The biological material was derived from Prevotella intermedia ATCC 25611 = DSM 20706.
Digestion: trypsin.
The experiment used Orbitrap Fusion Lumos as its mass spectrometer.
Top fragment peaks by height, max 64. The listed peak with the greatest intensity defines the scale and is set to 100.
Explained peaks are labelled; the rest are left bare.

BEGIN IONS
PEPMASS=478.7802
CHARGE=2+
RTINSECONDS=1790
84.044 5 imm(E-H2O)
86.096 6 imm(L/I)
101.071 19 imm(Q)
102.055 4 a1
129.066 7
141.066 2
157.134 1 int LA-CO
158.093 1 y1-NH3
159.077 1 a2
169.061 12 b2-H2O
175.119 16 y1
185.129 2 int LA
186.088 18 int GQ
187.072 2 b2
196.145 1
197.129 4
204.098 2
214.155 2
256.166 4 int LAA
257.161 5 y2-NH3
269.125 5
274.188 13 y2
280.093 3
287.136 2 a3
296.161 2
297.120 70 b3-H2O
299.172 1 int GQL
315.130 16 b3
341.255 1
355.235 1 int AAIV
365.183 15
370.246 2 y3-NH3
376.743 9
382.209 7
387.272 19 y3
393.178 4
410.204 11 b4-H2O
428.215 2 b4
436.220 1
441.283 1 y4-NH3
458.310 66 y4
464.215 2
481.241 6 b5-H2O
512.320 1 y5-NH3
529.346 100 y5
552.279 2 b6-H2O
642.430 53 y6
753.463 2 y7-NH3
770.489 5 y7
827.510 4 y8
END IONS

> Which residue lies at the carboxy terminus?
The residue is arginine (R).

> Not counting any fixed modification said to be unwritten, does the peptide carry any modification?
Negative.

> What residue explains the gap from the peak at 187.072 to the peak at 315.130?
Delta = 128.058; match: glutamine (Q) (residue mass 128.059).

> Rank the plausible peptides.
#1 EGQLAAIVR, probability 99%

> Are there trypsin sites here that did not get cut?
None were missed.

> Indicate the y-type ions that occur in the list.
y1, y2, y3, y4, y5, y6, y7 and y8.

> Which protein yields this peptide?
Peptidase M6 (CUB97_03000, A0A2M8M7Z6), residues 402 to 410 (shared; other genes: 13).

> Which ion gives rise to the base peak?
The signal at m/z 529.346 is annotated y5: the last 5 residues (AAIVR), charge 1+.